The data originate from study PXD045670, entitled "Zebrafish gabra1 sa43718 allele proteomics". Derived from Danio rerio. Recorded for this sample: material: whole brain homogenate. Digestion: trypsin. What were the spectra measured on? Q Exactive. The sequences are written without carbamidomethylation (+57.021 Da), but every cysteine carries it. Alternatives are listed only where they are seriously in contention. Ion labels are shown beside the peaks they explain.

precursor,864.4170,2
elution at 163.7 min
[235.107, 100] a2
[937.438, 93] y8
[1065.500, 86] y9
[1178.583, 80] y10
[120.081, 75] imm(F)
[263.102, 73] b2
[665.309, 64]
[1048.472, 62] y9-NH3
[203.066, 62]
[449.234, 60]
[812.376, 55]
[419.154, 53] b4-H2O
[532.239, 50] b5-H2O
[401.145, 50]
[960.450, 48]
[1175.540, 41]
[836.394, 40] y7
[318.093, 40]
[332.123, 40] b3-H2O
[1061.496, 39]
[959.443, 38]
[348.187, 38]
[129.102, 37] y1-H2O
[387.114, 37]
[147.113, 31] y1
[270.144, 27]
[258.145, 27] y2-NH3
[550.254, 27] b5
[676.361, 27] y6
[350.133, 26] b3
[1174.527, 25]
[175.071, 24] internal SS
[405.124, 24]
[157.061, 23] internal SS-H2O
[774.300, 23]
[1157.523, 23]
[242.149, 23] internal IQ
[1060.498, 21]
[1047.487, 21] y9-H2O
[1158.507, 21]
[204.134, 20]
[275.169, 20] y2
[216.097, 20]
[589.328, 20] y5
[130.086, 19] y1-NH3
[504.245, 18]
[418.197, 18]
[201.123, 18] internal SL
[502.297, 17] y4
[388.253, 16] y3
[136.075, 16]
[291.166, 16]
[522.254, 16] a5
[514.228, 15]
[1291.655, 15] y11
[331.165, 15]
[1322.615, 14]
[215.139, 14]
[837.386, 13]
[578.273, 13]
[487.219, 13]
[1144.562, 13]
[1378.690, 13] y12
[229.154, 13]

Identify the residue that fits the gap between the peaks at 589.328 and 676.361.
The gap is 87.033, which matches serine (S), residue mass 87.032.

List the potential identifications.
#1 DFSSLIQTCSSNIQK, confident
Apparently also in the isolation window: SDDSFNTFFSETGSGK, charge 2, m/z 863.36; its peaks: b2 203.066, y2 204.134, y3 291.166, b3 318.093, y4 348.187, b4 405.124, y5 449.234, y6 578.273, y7 665.309, y8 812.376, y9 959.443, y10 1060.498, y11 1174.527